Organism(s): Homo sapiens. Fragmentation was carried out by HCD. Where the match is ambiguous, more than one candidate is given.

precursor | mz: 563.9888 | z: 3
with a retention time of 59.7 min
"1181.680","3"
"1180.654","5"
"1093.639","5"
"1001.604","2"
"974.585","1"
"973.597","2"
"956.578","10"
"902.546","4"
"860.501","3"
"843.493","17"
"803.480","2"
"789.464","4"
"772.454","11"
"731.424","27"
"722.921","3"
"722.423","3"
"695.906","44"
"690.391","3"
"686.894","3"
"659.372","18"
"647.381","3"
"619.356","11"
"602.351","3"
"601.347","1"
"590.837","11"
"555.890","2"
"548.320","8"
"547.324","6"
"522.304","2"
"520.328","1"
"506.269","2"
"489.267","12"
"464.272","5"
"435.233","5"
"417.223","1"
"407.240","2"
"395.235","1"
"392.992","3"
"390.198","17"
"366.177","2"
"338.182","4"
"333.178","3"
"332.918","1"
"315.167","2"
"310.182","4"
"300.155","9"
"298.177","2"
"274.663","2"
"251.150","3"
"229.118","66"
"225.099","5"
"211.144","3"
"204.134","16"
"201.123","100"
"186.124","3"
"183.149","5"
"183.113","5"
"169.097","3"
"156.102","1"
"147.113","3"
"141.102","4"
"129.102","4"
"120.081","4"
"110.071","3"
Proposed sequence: DLAPLSHLALGLVGEGK (99%)
Calculated monoisotopic mass: 1688.9461 Da
Intensity explained: 88%
Backbone bonds with an ion: 15 of 16
Protein match: Histidine ammonia-lyase (HAL, P42357)
Protein positions: 256-272
Organism: Homo sapiens
Residues whose order the peaks leave open: D1-L2
Marked peaks: 110.071 imm(H) | 129.102 y1-H2O | 141.102 internal-AP-CO | 147.113 y1 | 169.097 internal-AP | 183.149 internal-PL-CO | 186.124 y2-H2O | 201.123 a2 | 204.134 y2 | 211.144 internal-PL | 225.099 internal-SH | 229.118 b2 | 251.150 internal-HL | 298.177 internal-PLS | 300.155 b3 | 315.167 y3-H2O | 333.178 y3 | 338.182 internal-LSH | 390.198 y4 | 435.233 internal-PLSH | 464.272 y14³⁺ | 489.267 y5 | 547.324 y11²⁺ | 548.320 internal-PLSHL | 590.837 y12²⁺ | 601.347 b12²⁺ | 602.351 y6 | 619.356 internal-PLSHLA | 647.381 y13²⁺ | 659.372 y7 | 686.894 y14-H2O²⁺ | 695.906 y14²⁺ | 722.423 y15-H2O²⁺ | 722.921 y15-H2O²⁺ isotope | 731.424 y15²⁺ | 772.454 y8 | 843.493 y9 | 956.578 y10 | 1093.639 y11